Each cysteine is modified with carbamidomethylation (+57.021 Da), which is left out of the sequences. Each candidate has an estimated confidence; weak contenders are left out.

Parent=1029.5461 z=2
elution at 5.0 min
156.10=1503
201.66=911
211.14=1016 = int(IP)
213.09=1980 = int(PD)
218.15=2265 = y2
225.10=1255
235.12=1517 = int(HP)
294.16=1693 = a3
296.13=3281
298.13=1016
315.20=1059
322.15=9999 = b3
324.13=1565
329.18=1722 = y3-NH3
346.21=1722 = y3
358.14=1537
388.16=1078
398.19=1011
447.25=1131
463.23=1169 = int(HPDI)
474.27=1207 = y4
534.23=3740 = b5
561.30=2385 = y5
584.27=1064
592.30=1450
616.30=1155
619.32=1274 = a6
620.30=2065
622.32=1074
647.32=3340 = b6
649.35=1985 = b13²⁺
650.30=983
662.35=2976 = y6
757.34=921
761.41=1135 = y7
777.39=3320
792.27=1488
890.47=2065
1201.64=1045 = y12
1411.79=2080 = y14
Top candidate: (+26.02)-SAHPDIPIIGGNVVTSQQAK
How sure: strong, 85%
Not ruled out: none of these (very weak, 15%)
Calculated monoisotopic mass: 2057.0906 Da; Precursor mass error: -6.3 ppm; Share of listed intensity explained: 59%; Cleavages seen: 10 of 19; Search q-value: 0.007; Organism: Plasmodium falciparum; Observed mass: 2057.078 Da; Order taken from the database: S1-H3, P4-D5, P7-I8, I9-V13, A19-K20

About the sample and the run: Derived from Plasmodium falciparum 3D7. The sample: strain: 3D7. enzyme=trypsin. The data come from impact II.